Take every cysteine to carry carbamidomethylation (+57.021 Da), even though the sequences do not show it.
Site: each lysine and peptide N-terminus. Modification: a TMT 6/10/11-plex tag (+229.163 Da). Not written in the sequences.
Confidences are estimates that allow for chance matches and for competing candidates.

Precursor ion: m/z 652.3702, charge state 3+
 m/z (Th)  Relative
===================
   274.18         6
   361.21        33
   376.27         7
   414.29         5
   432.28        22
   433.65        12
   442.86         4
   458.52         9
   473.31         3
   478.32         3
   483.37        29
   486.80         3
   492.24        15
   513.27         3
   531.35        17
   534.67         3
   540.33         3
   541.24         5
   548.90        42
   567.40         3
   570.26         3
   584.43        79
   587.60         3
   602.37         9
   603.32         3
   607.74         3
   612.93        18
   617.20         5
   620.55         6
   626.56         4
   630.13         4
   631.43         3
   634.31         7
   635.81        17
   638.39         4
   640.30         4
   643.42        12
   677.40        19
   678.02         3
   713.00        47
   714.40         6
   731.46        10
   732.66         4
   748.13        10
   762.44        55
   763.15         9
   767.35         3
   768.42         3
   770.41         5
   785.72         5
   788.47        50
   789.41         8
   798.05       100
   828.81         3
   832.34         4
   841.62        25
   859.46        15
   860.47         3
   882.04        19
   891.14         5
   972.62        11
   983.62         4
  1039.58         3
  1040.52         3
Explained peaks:
274.18: y2
361.21: y3
414.29: y4-H2O
432.28: y4
486.80: y10^2
492.24: b7^2
531.35: y5
548.90: b8^2
584.43: b9^2
602.37: y6
603.32: y6 isotope
612.93: b10^2
677.40: b11^2
713.00: b12^2
714.40: y7-NH3
731.46: y7
762.44: b13^2
770.41: y8-H2O
788.47: y8
789.41: y8 isotope
798.05: b14^2
841.62: b15^2
859.46: y9
860.47: y9 isotope
882.04: b16-H2O^2
891.14: b16^2
972.62: y10
983.62: b7
Proposed peptide: HSVLMSVIAGEAVASVR [99%]
PTMs: only the fixed ones
Theoretical neutral mass: 1954.0873 Da
Mass error: +0.8 ppm
Protein's organism: Homo sapiens
Precursor neutral mass: 1954.089 Da
Order not fixed by the main ion series: H1-V7

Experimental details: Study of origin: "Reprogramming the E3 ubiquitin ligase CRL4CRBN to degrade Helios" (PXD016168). Sample organism: Homo sapiens. Sample details: run type: fraction series; strain: Jurkat; material: cells; health: T-cell acute lymphoblastic leukemia cell line; time: 4 hours; tmt channels: vehicle (DMSO) x3, ALV1 1 µM, ALV2 1 µM; fraction: 9. The proteins had been digested by trypsin. The spectra come from Orbitrap Fusion Lumos, and fragmentation was by CID. Fragment m/z values are accurate only to about 0.5.